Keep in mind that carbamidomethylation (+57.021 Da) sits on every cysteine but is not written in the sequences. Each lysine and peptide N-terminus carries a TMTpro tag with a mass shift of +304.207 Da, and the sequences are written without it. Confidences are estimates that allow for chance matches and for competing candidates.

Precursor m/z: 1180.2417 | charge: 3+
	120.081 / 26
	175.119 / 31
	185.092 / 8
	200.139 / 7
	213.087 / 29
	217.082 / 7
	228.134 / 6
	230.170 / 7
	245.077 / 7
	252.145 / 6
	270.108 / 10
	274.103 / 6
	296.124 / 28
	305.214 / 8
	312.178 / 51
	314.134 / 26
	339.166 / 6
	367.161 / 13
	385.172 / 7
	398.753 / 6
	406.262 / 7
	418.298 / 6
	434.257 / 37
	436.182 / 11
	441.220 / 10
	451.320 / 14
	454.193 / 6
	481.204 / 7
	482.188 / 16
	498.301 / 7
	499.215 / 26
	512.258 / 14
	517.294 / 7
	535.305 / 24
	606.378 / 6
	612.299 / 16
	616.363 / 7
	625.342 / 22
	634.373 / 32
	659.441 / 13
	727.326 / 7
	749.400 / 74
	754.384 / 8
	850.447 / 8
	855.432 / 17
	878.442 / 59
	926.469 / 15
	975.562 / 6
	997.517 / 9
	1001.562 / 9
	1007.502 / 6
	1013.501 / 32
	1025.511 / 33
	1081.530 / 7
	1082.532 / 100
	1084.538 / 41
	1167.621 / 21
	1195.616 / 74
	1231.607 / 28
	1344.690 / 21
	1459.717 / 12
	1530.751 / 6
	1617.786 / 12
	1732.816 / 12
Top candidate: ETVDEFGLPDTANIDSADLFASATELAEHR
Reliability: 0.99
Modified residues: only the fixed ones
Chemical formula: C147[13C]7H237N37[15N]2O56
Calculated mass: 3537.7072 Da
Mass error: -1.1 ppm
Matched intensity: 87%
Cleavages seen: 24 of 29
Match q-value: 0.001
Precursor neutral mass: 3537.703 Da
Residues the ladder does not order: P9-I14
What each peak is: 120.081 [immonium F], 175.119 [y1], 185.092 [internal PD-CO], 200.139 [internal NI-CO], 213.087 [internal PD], 217.082 [internal DT], 228.134 [internal NI], 245.077 [internal DE], 274.103 [internal DSA], 296.124 [internal PDT-H2O], 305.214 [cleaved tag], 312.178 [y2], 314.134 [internal PDT], 385.172 [internal PDTA], 406.262 [a1], 434.257 [b1], 441.220 [y3], 499.215 [internal PDTAN], 512.258 [y4], 517.294 [b2-H2O], 535.305 [b2], 606.378 [a3], 612.299 [internal PDTANI], 616.363 [b3-H2O], 625.342 [y5], 634.373 [b3], 749.400 [b4], 754.384 [y6], 850.447 [a5], 855.432 [y7], 878.442 [b5], 926.469 [y8], 997.517 [a6], 1007.502 [b6-H2O], 1013.501 [y9], 1025.511 [b6], 1082.532 [b7], 1084.538 [y10], 1167.621 [a8], 1195.616 [b8], 1231.607 [y11], 1344.690 [y12], 1459.717 [y13], 1530.751 [y14], 1617.786 [y15], 1732.816 [y16]

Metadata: Organism of origin: Rattus norvegicus. Sample details: material: whole brain. The protease here was trypsin. MS instrument: Orbitrap Fusion | fragmentation: HCD.